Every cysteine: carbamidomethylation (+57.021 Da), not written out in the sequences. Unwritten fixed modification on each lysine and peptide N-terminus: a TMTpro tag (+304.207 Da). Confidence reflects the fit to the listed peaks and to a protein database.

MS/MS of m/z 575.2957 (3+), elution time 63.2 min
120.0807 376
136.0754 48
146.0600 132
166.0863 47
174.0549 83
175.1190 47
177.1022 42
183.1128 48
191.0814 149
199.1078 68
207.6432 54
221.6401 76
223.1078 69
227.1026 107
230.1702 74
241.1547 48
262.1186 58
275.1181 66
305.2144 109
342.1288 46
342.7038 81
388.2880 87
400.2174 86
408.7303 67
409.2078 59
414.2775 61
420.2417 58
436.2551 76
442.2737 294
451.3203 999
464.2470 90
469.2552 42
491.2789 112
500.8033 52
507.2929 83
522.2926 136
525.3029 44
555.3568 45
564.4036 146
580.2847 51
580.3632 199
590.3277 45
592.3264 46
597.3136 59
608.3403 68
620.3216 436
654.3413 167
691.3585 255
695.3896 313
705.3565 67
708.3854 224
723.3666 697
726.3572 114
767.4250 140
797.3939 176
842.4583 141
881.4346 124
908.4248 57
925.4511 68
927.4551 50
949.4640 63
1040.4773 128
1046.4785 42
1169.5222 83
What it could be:
  HIEDQAEQFFR [firm, 99%]
Modified residues: only the fixed ones
Molecular formula: C71[13C]7H115N19[15N]2O23
Protein match: GPI-anchor transamidase (Pigk, Q9CXY9)
Organism: Mus musculus
Observed mass: 1722.865 Da
Peptide ends: one end was not made by the enzyme
Order not shown by the fragments: none
Peak labels:
Imm-F 120.0807
b_1 442.2737
y_6 797.3939
y_8 1040.4773
y_5 726.3572
whole tag 305.2144
b_5²⁺ 464.2470
b_4²⁺ 400.2174
y_9 1169.5222
b_3²⁺ 342.7038
b_1²⁺ 221.6401
y_7 925.4511
a_1 414.2775
y_4 597.3136
y_7-NH3 908.4248
y_4-NH3 580.2847
y_1 175.1190
b_2 555.3568
y_3 469.2552

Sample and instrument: Organism of origin: Mus musculus. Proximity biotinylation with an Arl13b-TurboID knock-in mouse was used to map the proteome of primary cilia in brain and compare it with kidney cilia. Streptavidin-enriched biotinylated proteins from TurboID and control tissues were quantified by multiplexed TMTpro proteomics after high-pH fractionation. Experimental condition: extract: streptavidin-enriched biotinylated proteins; fraction: fraction 4. Protease for the digest: trypsin. The peptide ions were fragmented by HCD.